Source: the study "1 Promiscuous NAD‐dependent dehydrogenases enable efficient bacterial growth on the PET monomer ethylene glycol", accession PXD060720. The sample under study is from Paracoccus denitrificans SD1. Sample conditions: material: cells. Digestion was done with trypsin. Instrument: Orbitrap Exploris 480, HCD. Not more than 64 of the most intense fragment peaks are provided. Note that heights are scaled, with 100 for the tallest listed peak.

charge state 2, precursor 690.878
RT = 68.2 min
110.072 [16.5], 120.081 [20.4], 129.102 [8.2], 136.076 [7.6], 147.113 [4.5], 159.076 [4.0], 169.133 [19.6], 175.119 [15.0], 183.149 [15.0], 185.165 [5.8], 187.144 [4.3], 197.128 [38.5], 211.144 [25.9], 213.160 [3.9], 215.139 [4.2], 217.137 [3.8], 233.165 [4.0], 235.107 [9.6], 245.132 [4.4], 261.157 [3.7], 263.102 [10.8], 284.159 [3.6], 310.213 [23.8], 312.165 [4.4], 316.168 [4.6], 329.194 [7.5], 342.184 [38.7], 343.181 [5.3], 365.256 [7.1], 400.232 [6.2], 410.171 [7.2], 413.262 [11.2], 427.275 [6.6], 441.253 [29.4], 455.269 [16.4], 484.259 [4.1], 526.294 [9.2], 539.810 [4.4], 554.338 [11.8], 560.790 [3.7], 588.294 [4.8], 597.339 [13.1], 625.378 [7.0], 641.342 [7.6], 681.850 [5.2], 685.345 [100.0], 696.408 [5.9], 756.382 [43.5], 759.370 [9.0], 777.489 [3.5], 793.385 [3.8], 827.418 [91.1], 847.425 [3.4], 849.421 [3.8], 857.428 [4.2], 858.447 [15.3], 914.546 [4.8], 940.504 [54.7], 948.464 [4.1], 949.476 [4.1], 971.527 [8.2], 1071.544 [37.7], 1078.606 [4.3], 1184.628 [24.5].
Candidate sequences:
1) VPLMIAAPGMAPGR: 99%
PTMs: none | Calculated mass: 1379.7417 Da | Bond coverage: 11 of 13 | Protein's organism: Paracoccus denitrificans
Peak annotations:
110.072 [16.5] = ?, 120.081 [20.4] = ?, 129.102 [8.2] = ?, 136.076 [7.6] = ?, 147.113 [4.5] = ?, 159.076 [4.0] = ?, 169.133 [19.6] = a2, 175.119 [15.0] = y1, 183.149 [15.0] = internal-PL-CO, 185.165 [5.8] = ?, 187.144 [4.3] = ?, 197.128 [38.5] = b2, 211.144 [25.9] = internal-PL, 213.160 [3.9] = ?, 215.139 [4.2] = ?, 217.137 [3.8] = internal-LM-CO, 233.165 [4.0] = ?, 235.107 [9.6] = ?, 245.132 [4.4] = internal-LM, 261.157 [3.7] = ?, 263.102 [10.8] = ?, 284.159 [3.6] = ?, 310.213 [23.8] = b3, 312.165 [4.4] = y3-NH3, 316.168 [4.6] = internal-MIA, 329.194 [7.5] = y3, 342.184 [38.7] = internal-PLM, 343.181 [5.3] = ?, 365.256 [7.1] = ?, 400.232 [6.2] = y4, 410.171 [7.2] = ?, 413.262 [11.2] = ?, 427.275 [6.6] = ?, 441.253 [29.4] = b4, 455.269 [16.4] = internal-PLMI, 484.259 [4.1] = ?, 526.294 [9.2] = ?, 539.810 [4.4] = ?, 554.338 [11.8] = b5, 560.790 [3.7] = ?, 588.294 [4.8] = y6, 597.339 [13.1] = internal-PLMIAA, 625.378 [7.0] = b6, 641.342 [7.6] = y13^2, 681.850 [5.2] = ?, 685.345 [100.0] = y7, 696.408 [5.9] = b7, 756.382 [43.5] = y8, 759.370 [9.0] = ?, 777.489 [3.5] = ?, 793.385 [3.8] = ?, 827.418 [91.1] = y9, 847.425 [3.4] = ?, 849.421 [3.8] = ?, 857.428 [4.2] = ?, 858.447 [15.3] = ?, 914.546 [4.8] = ?, 940.504 [54.7] = y10, 948.464 [4.1] = ?, 949.476 [4.1] = ?, 971.527 [8.2] = ?, 1071.544 [37.7] = y11, 1078.606 [4.3] = ?, 1184.628 [24.5] = y12.